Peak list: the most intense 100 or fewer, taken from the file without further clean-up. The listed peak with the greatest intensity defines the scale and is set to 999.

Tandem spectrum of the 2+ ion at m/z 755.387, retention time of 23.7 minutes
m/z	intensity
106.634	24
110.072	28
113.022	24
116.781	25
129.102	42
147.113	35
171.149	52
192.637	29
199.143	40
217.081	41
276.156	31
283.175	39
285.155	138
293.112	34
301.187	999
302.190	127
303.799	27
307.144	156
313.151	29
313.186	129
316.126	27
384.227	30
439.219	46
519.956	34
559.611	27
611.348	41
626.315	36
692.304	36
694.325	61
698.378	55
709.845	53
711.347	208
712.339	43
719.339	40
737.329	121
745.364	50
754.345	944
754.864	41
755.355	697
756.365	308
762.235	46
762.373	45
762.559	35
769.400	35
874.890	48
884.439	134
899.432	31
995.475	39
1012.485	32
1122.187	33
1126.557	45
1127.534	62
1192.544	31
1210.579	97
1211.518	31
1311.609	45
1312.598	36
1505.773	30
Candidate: VVNANQN[+0.9840]ASPNVPGK
Posterior probability: 99%
Competing matches: none close
Formula: C63H104N20O23; Calculated monoisotopic mass: 1508.7583 Da; Matched intensity: 37%; Backbone bonds with an ion: 9 of 14; Protein match: MAX gene-associated protein (MGA, Q8IWI9); Residues: 599-613; Species: Homo sapiens; Observed mass: 1508.759 Da
Labelled peaks:
y1-H2O 129.102
y1 147.113
a2 171.149
b2 199.143
y3-H2O 283.175
internal VNA 285.155
y3 301.187
y3+i 302.190
b3 313.186
b4 384.227
y6 611.348
b6 626.315
y7 698.378
y9 884.439
b9 899.432
y10-NH3 995.475
y10 1012.485
y11 1126.557
b12-NH3 1192.544
y13 1311.609

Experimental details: The biological source of the sample is Homo sapiens. Sample conditions: strain: U2OS; treatment: hydroxyurea; time: 2 h; extract: His10-SUMO-2 conjugate purification (denaturing). Digested with trypsin. Peptides were fragmented with HCD.